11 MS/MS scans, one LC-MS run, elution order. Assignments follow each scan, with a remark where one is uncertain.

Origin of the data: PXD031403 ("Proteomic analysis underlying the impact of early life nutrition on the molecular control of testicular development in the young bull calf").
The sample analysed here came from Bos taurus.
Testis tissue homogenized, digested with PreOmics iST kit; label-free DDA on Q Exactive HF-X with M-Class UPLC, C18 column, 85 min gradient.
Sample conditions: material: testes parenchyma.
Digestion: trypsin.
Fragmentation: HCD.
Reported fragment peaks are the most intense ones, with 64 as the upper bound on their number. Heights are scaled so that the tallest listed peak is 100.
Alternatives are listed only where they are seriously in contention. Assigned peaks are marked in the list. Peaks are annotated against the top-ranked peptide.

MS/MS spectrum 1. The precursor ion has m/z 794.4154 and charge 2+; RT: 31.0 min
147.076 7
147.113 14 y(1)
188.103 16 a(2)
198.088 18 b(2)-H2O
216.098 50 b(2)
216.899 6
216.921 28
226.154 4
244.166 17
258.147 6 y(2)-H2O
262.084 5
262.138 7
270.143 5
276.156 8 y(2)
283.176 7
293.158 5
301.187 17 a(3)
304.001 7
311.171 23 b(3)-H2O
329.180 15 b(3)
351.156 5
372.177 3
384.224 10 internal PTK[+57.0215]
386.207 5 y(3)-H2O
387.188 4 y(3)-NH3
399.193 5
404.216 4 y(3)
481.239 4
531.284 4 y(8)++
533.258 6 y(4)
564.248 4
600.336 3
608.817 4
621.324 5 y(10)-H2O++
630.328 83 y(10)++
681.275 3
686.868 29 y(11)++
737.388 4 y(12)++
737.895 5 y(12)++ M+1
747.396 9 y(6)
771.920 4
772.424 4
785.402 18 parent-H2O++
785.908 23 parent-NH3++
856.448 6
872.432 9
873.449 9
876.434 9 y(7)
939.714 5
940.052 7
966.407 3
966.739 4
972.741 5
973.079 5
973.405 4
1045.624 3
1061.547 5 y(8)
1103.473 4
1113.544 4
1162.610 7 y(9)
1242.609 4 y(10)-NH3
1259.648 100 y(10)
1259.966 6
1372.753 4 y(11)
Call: NTLPTK[+57.0215]ETIEQEK - 0.75

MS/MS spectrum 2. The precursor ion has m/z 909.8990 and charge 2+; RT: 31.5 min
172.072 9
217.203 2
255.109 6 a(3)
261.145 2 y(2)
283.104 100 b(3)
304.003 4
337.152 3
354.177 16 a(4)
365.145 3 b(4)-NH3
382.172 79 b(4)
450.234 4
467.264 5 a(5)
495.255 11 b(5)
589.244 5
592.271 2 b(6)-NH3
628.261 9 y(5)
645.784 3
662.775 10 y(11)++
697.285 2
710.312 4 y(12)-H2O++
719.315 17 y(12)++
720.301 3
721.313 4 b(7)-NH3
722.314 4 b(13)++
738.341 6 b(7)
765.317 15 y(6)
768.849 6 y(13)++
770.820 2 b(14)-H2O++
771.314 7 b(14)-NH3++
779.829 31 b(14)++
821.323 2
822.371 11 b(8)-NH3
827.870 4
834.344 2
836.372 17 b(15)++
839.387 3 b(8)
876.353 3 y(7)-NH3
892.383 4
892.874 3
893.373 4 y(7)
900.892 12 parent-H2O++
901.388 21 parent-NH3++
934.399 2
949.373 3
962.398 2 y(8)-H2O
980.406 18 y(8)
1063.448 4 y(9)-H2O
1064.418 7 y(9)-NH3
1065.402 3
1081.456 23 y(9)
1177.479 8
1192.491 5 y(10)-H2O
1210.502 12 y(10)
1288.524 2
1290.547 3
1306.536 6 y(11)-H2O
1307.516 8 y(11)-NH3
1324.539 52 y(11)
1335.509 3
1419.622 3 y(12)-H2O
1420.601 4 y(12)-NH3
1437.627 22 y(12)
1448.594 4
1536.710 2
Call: D[-18.0106]GQVINETSQHHDDLE - 0.85

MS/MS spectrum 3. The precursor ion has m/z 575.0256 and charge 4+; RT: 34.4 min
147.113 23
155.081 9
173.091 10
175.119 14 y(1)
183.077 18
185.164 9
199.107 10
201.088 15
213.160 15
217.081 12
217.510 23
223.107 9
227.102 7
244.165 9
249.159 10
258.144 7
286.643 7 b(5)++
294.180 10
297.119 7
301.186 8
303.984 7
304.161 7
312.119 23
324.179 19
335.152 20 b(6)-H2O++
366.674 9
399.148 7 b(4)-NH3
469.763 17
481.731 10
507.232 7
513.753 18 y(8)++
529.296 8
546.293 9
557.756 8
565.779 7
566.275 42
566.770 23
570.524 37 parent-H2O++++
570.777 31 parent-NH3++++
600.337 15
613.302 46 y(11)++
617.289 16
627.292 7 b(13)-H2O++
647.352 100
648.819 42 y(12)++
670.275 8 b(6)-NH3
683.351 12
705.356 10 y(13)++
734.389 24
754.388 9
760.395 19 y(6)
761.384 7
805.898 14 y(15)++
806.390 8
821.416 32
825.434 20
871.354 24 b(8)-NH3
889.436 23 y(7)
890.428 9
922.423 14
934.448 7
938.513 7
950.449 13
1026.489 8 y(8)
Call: QSAERN[+0.9840]SNLAGAAHEELQQSR - 0.15; QSAER[+0.9840]NSNLAGAAHEELQQSR - 0.10
The site of the modification is ambiguous.

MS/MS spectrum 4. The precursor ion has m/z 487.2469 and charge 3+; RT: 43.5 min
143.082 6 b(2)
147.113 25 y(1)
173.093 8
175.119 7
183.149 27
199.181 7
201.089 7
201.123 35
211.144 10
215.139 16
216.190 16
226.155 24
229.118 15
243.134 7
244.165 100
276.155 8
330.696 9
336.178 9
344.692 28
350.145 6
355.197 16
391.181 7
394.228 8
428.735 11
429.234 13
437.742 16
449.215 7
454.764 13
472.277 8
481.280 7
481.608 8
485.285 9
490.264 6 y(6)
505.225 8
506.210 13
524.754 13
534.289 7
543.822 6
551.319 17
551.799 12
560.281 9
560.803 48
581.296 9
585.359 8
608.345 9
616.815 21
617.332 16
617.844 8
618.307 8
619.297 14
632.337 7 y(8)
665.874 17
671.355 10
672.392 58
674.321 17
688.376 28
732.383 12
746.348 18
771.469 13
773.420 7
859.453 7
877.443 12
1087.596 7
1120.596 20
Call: AAEAAEAAAAAAAAGSGK with an M+1 precursor - 0.40

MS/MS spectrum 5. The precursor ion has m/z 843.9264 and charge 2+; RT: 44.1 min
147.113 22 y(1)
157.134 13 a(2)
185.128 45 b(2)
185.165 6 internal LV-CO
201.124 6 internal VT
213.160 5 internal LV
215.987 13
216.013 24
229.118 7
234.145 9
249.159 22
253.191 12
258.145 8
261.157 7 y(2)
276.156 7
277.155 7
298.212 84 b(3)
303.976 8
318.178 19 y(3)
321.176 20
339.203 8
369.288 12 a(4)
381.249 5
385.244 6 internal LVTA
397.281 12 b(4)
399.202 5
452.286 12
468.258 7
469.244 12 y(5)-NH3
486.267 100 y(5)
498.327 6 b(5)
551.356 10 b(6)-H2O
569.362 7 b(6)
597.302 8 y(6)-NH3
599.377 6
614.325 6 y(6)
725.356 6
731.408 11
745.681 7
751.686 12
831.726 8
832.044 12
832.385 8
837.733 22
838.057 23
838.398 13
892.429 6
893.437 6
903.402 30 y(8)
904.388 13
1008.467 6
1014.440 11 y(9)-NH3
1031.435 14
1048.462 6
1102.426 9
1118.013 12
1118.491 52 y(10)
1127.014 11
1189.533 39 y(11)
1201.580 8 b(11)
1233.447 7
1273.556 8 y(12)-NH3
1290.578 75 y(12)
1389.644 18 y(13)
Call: ALLVTASQC[+57.0215]Q[+0.9840]QPAGNK - 0.90; ALLVTASQC[+57.0215]QQ[+0.9840]PAGNK - 0.05
The site of the modification is ambiguous.

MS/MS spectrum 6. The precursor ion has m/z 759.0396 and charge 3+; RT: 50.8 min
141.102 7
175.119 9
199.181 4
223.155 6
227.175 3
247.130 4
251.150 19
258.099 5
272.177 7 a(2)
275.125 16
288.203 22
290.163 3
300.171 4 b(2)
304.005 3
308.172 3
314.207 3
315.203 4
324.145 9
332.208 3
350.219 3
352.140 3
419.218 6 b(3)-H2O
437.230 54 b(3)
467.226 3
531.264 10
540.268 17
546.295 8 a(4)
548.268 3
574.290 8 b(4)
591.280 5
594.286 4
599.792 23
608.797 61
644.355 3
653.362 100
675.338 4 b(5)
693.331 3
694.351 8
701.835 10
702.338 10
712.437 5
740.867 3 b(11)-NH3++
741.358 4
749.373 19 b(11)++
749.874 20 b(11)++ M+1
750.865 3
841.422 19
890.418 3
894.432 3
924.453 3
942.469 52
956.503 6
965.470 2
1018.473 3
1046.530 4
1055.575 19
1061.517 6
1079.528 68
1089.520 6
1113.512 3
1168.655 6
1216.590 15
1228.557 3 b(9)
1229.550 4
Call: IWHHTFYNELRVAPEEHP - 0.50

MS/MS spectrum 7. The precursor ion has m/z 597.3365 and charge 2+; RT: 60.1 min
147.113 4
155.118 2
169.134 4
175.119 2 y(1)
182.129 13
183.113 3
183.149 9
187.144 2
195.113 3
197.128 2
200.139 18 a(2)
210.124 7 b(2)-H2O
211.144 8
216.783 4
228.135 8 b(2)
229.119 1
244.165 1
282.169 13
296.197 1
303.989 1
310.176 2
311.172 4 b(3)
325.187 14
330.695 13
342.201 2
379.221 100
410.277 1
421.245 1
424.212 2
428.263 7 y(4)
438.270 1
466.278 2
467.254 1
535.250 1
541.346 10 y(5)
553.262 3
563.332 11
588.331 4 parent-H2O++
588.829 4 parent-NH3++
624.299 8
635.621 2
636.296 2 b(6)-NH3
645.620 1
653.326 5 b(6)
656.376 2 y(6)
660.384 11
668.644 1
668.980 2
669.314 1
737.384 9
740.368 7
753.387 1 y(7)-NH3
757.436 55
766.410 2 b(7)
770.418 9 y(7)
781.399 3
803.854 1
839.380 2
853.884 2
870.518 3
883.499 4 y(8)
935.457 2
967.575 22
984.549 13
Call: QVT[-18.0106]INDLPVGR - 0.55

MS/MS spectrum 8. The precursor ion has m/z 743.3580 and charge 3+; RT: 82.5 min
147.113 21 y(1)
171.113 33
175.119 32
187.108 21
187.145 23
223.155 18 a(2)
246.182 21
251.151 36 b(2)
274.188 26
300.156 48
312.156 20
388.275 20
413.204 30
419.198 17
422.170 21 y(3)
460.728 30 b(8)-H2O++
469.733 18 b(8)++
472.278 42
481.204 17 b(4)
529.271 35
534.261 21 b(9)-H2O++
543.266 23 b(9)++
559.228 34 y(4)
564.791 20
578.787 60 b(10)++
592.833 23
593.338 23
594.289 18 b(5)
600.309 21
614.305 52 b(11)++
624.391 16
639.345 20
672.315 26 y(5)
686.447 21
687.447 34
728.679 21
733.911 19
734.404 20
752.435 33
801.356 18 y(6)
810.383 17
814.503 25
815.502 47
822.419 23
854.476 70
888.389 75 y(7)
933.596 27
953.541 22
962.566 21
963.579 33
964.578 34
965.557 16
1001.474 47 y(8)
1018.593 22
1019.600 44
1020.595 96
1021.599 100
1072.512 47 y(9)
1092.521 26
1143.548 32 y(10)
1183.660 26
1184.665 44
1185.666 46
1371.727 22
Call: HLDDLK[+58.0055]GTFAALSELHC[+57.0215]DK - 0.70

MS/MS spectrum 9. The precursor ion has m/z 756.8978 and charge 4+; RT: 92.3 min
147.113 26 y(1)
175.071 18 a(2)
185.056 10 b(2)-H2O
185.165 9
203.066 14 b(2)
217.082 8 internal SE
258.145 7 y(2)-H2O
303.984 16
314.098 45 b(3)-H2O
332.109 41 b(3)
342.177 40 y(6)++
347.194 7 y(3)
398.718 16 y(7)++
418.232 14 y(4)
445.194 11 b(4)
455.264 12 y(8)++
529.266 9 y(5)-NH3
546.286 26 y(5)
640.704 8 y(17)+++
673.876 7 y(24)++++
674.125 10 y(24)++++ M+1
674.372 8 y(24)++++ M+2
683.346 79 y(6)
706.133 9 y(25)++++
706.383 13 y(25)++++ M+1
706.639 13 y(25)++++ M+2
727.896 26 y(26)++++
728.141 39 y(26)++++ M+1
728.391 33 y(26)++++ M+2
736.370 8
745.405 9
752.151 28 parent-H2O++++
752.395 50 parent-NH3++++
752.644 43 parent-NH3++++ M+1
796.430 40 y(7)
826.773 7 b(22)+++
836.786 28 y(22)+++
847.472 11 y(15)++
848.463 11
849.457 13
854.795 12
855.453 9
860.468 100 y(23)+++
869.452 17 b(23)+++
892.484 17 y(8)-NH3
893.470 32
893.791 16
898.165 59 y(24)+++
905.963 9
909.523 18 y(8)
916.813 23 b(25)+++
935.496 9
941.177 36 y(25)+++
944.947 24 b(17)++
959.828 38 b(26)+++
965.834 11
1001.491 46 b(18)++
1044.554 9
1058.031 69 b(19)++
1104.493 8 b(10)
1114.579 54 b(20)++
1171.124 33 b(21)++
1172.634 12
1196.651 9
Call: DSEIASTRDELLSARDEILLLHQAAEK with an M+1 precursor - 0.99

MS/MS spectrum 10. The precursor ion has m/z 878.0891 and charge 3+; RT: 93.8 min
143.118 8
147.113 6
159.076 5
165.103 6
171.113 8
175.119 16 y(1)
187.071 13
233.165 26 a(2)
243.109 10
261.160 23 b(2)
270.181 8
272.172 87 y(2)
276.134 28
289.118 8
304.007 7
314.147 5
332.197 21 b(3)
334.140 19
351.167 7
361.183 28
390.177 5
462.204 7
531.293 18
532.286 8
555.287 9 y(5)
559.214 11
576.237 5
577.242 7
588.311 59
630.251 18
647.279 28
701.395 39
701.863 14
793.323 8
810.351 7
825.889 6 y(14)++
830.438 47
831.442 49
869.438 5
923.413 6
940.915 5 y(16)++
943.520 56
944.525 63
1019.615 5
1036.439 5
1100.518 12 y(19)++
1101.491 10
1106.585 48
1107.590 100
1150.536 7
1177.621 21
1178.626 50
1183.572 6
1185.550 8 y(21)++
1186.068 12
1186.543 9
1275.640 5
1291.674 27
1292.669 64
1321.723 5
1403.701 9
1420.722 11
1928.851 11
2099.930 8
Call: FIAVGYVDDTQFVRFDSDAPDPR with an M+2 precursor - 0.90

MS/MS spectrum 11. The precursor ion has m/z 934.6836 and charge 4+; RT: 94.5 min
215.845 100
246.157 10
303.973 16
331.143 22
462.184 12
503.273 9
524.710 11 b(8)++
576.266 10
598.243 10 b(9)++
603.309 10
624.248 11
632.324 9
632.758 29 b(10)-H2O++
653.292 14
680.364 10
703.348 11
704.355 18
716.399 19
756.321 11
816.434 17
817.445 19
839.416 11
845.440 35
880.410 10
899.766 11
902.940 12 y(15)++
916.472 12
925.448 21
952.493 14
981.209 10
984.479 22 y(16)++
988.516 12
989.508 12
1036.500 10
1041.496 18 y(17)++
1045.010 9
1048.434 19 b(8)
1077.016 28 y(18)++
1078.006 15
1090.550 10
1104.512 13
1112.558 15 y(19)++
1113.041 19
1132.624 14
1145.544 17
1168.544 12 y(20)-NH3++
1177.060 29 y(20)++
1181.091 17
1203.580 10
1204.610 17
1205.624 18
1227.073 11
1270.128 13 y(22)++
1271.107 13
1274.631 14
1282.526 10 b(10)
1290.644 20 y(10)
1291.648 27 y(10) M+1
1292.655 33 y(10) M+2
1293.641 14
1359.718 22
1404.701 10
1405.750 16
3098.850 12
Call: QMREMEENFSVEAANYQDTIGRLQDEIQNM[+15.9949]K with an M+2 precursor - 0.90